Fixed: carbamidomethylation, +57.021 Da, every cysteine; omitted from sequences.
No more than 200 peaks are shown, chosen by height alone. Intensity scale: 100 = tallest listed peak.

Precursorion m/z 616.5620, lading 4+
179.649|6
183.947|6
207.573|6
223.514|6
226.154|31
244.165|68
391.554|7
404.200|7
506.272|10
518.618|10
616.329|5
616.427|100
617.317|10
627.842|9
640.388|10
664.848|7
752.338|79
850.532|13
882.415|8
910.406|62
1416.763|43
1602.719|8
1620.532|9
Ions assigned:
y2 +PK	244.165
y3 +C	404.200
y12	1416.763
y13+++ +H	518.618
b4	506.272
b6 +MD	752.338
b8 +AS	910.406
y2-H2O	226.154
a8	882.415
Hits: {"RVYSMDASHYEIRPALVACPK": "90%"}
PTMs: only the fixed ones
Formula: C108H171N31O31S2
Bonds covered: 6 of 20
From protein: D-lactate dehydrogenase (cytochrome) (NVIE_003810, A0A060HG47)
Order not fixed by the main ion series: R1-S4, M5-D6, A7-S8, Y10-A18, P20-K21

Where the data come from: Species: Nitrososphaera viennensis EN76. Experimental condition: strain: EN76; material: cells; treatment: copper limitation (TETA chelator); time: 13 days; extract: TRIzol protein extract. Peptides were generated by digestion with trypsin. The instrument in this experiment was Q Exactive Plus. Fragment m/z values are singly charged equivalents where a charge could be assigned, and as recorded otherwise.